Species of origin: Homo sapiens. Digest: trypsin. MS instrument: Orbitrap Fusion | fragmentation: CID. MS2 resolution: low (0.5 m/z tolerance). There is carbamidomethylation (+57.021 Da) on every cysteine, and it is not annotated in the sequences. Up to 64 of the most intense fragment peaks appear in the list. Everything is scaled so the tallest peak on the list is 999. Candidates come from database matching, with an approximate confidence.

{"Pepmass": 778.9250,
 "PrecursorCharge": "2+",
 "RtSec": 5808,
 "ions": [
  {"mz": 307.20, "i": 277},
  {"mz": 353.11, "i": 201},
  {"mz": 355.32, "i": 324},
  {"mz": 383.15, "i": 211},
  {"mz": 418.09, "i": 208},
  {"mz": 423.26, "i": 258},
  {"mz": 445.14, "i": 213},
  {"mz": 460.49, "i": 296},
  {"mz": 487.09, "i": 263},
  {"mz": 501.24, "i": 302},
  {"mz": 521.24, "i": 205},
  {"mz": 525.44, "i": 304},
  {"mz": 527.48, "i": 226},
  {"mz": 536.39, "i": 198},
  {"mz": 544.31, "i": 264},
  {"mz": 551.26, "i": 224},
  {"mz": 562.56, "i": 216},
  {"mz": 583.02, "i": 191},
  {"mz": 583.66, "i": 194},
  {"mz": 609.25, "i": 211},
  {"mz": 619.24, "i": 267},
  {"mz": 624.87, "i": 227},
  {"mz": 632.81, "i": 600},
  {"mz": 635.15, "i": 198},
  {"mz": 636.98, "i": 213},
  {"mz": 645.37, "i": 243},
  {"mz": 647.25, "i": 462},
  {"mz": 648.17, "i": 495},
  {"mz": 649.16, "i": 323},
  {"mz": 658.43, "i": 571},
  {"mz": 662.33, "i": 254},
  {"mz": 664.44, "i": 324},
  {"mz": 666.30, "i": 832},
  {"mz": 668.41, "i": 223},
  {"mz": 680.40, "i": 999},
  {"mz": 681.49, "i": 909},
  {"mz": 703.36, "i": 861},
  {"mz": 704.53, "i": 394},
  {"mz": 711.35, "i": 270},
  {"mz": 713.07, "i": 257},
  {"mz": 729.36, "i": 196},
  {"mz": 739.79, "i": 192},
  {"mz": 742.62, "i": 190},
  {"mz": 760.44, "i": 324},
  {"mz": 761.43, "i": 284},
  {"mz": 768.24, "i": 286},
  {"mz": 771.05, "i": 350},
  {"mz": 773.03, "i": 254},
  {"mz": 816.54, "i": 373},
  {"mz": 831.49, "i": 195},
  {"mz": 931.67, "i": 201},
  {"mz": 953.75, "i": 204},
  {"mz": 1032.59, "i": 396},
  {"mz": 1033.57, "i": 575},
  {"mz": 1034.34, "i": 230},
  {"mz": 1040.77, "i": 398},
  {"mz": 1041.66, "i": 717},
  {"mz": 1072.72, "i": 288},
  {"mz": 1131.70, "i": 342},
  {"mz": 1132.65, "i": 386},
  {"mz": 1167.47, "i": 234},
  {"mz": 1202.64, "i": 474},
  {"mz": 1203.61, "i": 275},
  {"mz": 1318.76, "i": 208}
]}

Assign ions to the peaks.
355.32 [b3] | 525.44 [b5] | 703.36 [y6] | 704.53 [y6 iso1] | 816.54 [y7] | 931.67 [y8] | 1032.59 [y9] | 1131.70 [y10] | 1202.64 [y11] | 1203.61 [y11 iso1]

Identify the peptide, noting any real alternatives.
LLQAVTDLGWSRPT (confident)